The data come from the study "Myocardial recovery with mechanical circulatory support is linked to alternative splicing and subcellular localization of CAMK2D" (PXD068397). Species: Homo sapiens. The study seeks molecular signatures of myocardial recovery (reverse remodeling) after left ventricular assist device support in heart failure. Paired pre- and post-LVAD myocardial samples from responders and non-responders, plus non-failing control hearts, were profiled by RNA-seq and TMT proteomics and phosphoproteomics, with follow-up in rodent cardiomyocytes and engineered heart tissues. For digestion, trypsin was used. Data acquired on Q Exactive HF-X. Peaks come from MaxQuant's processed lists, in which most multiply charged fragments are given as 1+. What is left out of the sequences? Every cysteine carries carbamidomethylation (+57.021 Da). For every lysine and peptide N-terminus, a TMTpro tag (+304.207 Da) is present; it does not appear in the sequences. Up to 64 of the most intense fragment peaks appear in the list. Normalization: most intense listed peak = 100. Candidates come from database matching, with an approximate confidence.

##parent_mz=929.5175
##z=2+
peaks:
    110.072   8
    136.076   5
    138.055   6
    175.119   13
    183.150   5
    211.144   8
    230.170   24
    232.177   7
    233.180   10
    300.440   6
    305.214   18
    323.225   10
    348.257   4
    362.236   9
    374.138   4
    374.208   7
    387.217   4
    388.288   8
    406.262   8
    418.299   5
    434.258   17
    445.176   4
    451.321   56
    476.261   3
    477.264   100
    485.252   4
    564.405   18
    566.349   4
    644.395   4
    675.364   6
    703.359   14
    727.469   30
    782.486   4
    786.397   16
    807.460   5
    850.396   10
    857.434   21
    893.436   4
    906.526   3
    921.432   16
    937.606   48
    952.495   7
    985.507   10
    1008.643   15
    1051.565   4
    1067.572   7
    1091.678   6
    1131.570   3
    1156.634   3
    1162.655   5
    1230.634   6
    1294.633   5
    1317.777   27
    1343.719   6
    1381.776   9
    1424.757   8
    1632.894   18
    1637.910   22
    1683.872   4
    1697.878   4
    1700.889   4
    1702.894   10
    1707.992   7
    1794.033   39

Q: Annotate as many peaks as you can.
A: y1 at 451.321; y2 at 564.405; y3 at 727.469; y5 at 937.606; y6 at 1008.643; y9 at 1381.776; b1 at 362.236; b2 at 477.264; b4 at 703.359; b5 at 850.396; b6 at 921.432; b8 at 1131.570; b9 at 1294.633; y7-CH4SO at 1091.678; y9-CH4SO at 1317.777; b5-CH4SO at 786.397; b6-CH4SO at 857.434; b8-CH4SO at 1067.572; b9-CH4SO at 1230.634; b10-CH4SO at 1343.719; a4 at 675.364; a6 at 893.436; internal PI-CO at 183.150; internal PI at 211.144; internal PEM[+15.9949] at 374.138; internal PIY at 374.208; internal PEM[+15.9949]A at 445.176; Y immonium at 136.076; cleaved tag at 305.214

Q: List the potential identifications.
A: GDPEM[+15.9949]APIYLK - 0.99